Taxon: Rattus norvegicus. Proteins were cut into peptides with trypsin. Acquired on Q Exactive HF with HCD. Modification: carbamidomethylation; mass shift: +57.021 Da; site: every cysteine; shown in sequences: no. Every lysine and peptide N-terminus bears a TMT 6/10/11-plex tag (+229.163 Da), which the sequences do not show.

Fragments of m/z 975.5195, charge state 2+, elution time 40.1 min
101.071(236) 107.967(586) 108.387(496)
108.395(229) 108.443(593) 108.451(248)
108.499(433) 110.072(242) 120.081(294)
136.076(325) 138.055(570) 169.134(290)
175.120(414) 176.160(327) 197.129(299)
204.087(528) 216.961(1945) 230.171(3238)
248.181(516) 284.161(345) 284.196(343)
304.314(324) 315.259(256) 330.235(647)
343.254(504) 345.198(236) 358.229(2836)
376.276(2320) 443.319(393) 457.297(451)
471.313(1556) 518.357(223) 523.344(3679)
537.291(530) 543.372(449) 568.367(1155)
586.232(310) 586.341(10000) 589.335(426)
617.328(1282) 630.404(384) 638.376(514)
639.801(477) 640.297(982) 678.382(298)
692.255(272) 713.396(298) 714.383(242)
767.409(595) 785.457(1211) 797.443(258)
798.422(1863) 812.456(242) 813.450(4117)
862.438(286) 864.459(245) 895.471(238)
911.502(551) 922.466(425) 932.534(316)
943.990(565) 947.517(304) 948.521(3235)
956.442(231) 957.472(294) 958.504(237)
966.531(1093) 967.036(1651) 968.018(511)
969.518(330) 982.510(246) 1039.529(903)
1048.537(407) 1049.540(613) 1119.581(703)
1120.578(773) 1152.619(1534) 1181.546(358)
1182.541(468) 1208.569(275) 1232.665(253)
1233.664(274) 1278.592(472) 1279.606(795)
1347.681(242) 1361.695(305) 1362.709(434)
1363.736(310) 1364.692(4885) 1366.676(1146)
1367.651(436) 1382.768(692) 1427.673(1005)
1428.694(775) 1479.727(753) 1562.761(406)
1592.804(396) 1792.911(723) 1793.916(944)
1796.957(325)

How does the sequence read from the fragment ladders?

Neutral mass 1949.024 Da (precursor m/z 975.5195, 2+).

Reading the y ions from the C-terminus, with water plus a proton (19.018) as the start:
y1 376.276: +357.258 = K(+229.16)
y2 523.344: +147.068 = F
y3 638.376: +115.032 = D
y4 767.409: +129.033 = E
y5 895.471: +128.062 = Q
y6 982.510: +87.039 = S
y7 1039.529: +57.019 = G
y8 1152.619: +113.090 = L/I
y10 1364.692: +212.073 = a gap (could be D + P, in either order)
y11 1479.727: +115.035 = D
y12 1592.804: +113.077 = L/I
Last y -> MH+ (whole peptide): 357.23 = Q with the terminal +229.16

b series read N-terminus first; origin at a proton (1.007):
b1 358.229: +357.222 = Q with the terminal +229.16
b2 471.313: +113.084 = L/I
b3 586.341: +115.028 = D
b5 798.422: +212.081 = a gap (could be D + P, in either order)
b6 911.502: +113.080 = L/I

So far the sequence reads QLD(212.081 Da)LGSQEDFK, with masses in place of the unread parts. Leu and Ile weigh the same, so both are written L.

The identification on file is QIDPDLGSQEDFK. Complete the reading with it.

The gap of 212.081 is PD, calculated 212.080.
Whole peptide: calculated 1949.015 Da, measured 1949.024.

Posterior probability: 99%
Marked peaks:
Imm-Q: 101.07
Imm-F: 120.08
intact tag: 230.17
a1: 330.24
b1: 358.23
y1: 376.28
a2: 443.32
b2: 471.31
y2: 523.34
b3: 586.34
y3: 638.38
y4: 767.41
b5: 798.42
y5: 895.47
b6: 911.50
y6: 982.51
y7: 1039.53
y8: 1152.62
y10: 1364.69
y11: 1479.73
y12: 1592.80